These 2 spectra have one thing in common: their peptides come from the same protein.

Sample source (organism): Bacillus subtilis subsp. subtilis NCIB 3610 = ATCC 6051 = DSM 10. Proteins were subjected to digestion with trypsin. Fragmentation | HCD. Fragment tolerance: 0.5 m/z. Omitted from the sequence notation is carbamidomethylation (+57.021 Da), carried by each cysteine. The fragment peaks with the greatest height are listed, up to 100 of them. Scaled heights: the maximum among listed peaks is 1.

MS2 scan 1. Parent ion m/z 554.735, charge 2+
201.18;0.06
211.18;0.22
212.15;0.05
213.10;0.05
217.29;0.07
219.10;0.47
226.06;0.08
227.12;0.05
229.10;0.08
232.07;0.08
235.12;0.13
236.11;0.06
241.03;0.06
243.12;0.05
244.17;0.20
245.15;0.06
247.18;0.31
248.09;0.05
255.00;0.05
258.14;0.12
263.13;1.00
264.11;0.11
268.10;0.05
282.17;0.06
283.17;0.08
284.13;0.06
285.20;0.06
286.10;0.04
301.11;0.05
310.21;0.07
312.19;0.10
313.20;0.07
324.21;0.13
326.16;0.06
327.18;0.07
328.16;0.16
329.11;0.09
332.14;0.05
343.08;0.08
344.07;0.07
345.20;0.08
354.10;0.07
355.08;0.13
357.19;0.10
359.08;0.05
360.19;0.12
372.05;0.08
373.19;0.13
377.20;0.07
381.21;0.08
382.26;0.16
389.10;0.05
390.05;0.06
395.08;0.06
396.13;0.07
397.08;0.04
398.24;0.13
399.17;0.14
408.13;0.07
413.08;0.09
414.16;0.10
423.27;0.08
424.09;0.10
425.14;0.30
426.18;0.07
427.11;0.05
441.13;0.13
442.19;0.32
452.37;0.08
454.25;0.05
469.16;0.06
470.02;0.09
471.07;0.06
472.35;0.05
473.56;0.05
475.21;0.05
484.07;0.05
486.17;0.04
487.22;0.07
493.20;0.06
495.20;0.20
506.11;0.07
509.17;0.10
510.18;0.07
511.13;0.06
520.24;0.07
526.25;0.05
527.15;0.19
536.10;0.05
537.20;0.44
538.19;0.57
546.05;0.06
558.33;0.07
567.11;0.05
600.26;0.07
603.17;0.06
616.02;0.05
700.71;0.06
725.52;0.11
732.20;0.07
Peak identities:
y2 +PF	263.13
y3 +N	377.20
b2 +DM	247.18
b3 +L	360.19
b4 +D	475.21
b5 +Q	603.17
b2-H2O	229.10
a2	219.10
a3	332.14
Candidate: DMLDQENPF
Posterior probability: 99%

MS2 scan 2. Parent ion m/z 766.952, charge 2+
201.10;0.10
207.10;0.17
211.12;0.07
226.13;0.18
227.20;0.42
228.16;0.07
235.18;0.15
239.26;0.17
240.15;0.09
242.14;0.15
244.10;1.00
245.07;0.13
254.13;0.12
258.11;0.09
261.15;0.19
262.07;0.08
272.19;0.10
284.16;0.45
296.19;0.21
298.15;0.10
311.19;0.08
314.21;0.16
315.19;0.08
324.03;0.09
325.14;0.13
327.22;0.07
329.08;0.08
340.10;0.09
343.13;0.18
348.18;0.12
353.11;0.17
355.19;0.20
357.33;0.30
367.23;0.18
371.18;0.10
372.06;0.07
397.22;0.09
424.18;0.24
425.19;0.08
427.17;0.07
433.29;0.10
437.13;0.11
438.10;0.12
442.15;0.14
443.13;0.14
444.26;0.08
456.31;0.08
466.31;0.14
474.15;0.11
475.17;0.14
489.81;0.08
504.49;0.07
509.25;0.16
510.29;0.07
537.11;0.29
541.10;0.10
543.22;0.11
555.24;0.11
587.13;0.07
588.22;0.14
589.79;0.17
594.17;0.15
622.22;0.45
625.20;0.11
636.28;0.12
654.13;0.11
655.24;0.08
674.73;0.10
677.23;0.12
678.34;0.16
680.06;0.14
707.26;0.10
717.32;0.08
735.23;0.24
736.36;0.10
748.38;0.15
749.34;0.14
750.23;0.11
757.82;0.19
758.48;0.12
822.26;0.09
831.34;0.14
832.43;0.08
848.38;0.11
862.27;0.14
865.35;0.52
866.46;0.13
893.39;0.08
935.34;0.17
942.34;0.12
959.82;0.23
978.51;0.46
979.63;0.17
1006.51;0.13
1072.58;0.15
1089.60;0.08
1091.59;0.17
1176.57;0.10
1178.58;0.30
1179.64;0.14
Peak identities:
y2 +PK	244.10
y3 +L	357.33
y4 +W	543.22
y7 +GQH	865.35
y7++	433.29
y8 +I	978.51
y8++	489.81
y9 +I	1091.59
y10 +S	1178.58
y10++	589.79
b3 +LAV	284.16
b4 +A	355.19
b5 +S	442.15
b6 +I	555.24
b11	1176.57
y2-H2O	226.13
y7-NH3	848.38
b5-H2O	424.18
a4	327.22
precursor-H2O++	757.82
y7 iso1	866.46
y8 iso1	979.63
y10 iso1	1179.64
Candidate: LAVASIIGQHWLPK
Posterior probability: 99%

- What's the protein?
  Uncharacterized HTH-type transcriptional regulator YkuM (ykuM, O34827).

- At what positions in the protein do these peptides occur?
  LAVASIIGQHWLPK (95-108), DMLDQENPF (285-293).

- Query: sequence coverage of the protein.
  23 out of 293 residues (8%).